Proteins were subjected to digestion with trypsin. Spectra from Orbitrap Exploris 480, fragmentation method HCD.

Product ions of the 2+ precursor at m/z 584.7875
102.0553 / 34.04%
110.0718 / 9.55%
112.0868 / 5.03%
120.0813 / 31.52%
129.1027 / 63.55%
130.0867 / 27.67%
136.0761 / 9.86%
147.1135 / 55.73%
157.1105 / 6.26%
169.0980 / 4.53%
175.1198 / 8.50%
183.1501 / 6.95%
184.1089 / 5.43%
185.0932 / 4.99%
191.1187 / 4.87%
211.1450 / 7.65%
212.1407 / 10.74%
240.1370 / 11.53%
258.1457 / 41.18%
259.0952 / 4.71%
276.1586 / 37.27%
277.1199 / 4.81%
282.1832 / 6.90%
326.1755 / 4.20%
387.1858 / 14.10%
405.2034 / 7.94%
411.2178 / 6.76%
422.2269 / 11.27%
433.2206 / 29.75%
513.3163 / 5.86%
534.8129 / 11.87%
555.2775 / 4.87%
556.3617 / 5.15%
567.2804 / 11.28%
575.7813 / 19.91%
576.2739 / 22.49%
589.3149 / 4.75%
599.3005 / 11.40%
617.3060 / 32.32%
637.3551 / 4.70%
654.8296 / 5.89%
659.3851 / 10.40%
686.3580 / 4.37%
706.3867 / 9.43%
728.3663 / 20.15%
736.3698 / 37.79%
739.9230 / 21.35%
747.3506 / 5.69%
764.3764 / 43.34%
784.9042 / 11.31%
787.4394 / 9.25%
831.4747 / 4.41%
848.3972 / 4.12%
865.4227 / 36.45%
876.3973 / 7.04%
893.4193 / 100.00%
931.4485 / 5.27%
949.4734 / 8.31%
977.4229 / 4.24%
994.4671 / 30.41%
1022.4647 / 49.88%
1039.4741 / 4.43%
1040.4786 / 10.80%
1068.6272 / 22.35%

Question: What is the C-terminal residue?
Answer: K (lysine).

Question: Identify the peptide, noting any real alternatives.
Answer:
* RFEPSFEEK (very strong, 99%)

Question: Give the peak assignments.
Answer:
147.1135 y(1)
276.1586 y(2)
405.2034 y(3)
433.2206 b(3)
617.3060 b(5)
764.3764 b(6)
893.4193 b(7)
1022.4647 b(8)
129.1027 y(1)-H2O
130.0867 y(1)-NH3
258.1457 y(2)-H2O
387.1858 y(3)-H2O
994.4671 y(8)-H2O
599.3005 b(5)-H2O
747.3506 b(6)-NH3
876.3973 b(7)-NH3
589.3149 a(5)
865.4227 a(7)
575.7813 precursor-H2O^2+
576.2739 precursor-NH3^2+
185.0932 internal-PS
259.0952 internal-EE
277.1199 internal-FE
102.0553 Imm-E
112.0868 Imm-R-NH3
120.0813 Imm-F

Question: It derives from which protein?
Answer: S1 RNA binding domain protein (SAMN02745219_01041, A0A1M6DXP1, Desulfofundulus thermosubterraneus), residues 88 to 96.

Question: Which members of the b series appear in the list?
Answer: b3, b5, b6, b7 and b8.

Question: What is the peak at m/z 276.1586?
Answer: The ion y(2) gives the peak at m/z 276.1586; it corresponds to the last 2 residues (EK), charge 1+.

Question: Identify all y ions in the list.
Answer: y1, y2 and y3.